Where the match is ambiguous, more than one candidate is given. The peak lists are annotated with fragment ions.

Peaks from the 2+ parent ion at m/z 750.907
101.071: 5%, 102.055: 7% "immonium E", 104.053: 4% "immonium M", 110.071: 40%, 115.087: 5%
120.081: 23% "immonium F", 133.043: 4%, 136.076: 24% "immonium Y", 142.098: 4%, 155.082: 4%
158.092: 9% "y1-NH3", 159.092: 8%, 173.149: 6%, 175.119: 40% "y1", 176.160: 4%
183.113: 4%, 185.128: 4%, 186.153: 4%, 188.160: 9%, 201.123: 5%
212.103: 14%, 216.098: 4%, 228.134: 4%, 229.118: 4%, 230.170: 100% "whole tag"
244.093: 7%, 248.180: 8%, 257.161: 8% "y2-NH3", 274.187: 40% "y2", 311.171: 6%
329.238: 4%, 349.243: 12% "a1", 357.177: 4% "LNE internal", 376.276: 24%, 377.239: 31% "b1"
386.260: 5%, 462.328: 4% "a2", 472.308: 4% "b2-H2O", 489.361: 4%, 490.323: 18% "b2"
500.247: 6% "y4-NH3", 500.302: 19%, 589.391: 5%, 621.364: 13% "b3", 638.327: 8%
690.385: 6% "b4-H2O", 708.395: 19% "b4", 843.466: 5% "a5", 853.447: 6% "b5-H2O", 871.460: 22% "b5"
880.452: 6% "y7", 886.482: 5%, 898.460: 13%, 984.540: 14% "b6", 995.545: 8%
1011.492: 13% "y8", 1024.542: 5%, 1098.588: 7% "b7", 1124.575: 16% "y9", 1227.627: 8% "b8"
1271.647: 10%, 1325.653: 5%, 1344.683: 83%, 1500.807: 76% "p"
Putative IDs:
#1 [TMT6plex]-FLMSYLNEVR, probability 0.99
Formula: C66[13C]4H110N15[15N]O18S
Explained intensity: 61%
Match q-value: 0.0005
Protein match: Transforming growth factor-beta receptor-associated protein 1 (TGFBRAP1, Q8WUH2)
Species: Homo sapiens
Order not shown by the fragments: none

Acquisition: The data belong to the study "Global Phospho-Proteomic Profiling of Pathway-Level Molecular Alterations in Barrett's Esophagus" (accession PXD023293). Sample source (organism): Homo sapiens. Digestion of the proteins employed trypsin. Instrument of acquisition: Q Exactive HF-X. Fragments with a clear isotope pattern were recalculated as singly charged ions.